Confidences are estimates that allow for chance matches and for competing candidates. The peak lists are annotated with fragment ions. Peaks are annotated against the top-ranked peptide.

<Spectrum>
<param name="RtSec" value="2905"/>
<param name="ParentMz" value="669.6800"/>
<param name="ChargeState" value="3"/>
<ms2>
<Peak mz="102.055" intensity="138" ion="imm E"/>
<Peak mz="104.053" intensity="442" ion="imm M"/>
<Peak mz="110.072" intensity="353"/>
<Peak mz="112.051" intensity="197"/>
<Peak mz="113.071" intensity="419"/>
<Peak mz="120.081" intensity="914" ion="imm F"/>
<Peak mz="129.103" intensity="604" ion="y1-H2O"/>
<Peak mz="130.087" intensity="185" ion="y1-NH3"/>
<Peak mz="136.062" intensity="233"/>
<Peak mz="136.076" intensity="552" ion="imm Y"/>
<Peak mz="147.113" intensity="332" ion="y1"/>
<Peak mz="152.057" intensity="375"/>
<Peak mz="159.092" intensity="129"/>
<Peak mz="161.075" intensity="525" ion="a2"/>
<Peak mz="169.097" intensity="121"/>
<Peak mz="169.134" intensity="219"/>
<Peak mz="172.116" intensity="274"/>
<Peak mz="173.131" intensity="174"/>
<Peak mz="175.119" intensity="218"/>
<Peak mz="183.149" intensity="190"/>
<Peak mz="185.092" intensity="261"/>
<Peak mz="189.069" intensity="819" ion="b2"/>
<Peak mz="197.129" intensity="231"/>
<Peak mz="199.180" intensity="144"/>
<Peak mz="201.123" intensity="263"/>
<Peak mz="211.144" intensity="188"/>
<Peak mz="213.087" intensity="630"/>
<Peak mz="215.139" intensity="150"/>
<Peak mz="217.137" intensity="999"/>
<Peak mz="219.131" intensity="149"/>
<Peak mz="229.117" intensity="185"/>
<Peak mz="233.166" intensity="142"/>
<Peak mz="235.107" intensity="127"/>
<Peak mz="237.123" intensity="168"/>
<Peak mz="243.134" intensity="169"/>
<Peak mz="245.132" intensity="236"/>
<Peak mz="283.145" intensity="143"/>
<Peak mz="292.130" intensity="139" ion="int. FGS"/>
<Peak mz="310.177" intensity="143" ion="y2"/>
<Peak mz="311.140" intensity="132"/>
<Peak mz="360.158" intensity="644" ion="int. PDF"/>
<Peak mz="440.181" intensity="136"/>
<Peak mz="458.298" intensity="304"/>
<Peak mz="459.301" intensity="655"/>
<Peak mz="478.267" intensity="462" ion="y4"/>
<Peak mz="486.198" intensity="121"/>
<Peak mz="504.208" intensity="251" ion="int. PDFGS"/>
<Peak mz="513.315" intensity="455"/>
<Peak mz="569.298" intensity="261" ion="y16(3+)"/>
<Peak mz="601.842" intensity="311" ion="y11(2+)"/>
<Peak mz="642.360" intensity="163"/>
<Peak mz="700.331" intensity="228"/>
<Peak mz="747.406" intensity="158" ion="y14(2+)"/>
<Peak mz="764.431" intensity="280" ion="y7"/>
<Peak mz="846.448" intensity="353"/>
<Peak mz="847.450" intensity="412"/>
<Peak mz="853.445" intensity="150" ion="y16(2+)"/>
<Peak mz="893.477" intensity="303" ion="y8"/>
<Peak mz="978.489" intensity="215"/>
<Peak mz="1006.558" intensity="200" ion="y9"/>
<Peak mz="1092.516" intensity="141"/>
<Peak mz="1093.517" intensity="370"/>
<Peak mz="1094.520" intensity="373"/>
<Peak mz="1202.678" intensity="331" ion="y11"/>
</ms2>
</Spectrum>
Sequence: GMLPDFGSPVIEGTKPAYK (near certain, 99%)
Molecular formula: C92H143N21O27S; Theoretical neutral mass: 2006.0183 Da; Precursor mass error: -0.1 ppm; Explained intensity: 42%; Bonds covered: 10 of 18; From protein: Acetyl-CoA carboxylase (ACC1, Q00955); Taxon: Saccharomyces cerevisiae; Order not fixed by the main ion series: G1-M2, P4-D5, F6-S8, P9-V10, G13-K15, P16-A17

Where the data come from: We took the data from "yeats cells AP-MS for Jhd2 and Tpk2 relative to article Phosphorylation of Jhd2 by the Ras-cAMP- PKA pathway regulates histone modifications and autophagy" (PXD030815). In terms of species, the sample is from Saccharomyces cerevisiae. Sample conditions: material: affinity-purified protein complexes from cell lysate; medium: YPD rich medium; time: grown to OD600 1.0; extract: anti-FLAG or IgG bead affinity purification, on-bead trypsin digest. Peptides were produced with trypsin as the protease. Spectra from Q Exactive HF, fragmentation method HCD.